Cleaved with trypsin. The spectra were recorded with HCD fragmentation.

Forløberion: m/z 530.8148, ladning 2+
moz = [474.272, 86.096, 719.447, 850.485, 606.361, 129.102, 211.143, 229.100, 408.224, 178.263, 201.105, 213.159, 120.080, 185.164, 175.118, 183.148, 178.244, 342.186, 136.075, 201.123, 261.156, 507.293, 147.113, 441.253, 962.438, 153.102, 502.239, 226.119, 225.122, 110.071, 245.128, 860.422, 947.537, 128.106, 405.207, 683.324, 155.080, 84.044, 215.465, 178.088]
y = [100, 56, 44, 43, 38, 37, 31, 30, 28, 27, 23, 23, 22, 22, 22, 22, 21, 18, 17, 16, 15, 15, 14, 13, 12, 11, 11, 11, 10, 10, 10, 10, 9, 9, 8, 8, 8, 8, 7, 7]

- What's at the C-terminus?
  Lysine (K).

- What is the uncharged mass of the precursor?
  It is 1059.615 Da, since (m/z − 1.00728) × 2 gives that value.

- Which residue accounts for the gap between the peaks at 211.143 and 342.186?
  The gap comes to 131.043. The residue that fits is methionine (M), residue mass 131.040.

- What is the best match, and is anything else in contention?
  LPMIVVFNK
Assignment confidence: 99%
Alternative assignments: none close

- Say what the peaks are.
  y8²⁺ (474.272) | immonium L/I (86.096) | y6 (719.447) | y7 (850.485) | y5 (606.361) | y1-H2O (129.102) | b2 (211.143) | PM internal (229.100) | y3 (408.224) | PM-CO internal (201.105) | IV internal (213.159) | immonium F (120.080) | IV-CO internal (185.164) | a2 (183.148) | b3 (342.186) | y2 (261.156) | y4 (507.293) | y1 (147.113) | PMIV internal (441.253) | y8 (947.537)